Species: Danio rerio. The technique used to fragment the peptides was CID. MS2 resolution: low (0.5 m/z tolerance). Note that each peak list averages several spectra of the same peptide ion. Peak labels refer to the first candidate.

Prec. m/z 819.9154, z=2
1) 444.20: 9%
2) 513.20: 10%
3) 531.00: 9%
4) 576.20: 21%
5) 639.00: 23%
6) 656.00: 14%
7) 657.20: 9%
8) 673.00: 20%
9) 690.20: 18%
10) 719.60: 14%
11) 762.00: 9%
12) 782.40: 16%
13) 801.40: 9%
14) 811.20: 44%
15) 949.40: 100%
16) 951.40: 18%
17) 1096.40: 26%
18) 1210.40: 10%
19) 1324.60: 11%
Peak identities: 444.20: y4, 949.40: y9, 1096.40: y10 +F, 1210.40: y11 +N, 1324.60: y12 +N, 719.60: y13^2 +L, 690.20: b6, 513.20: y5-18, 811.20: precursor-18^2
Likeliest peptide: NSLNNFPGTYSVVAR (high, 99%)
Elemental formula: C72H111N21O23 | Theoretical neutral mass: 1637.8162 Da | Explained intensity: 62% | Backbone bonds with an ion: 6 of 14 | Order not fixed by the main ion series: N1-S2, P7-S11, V12-R15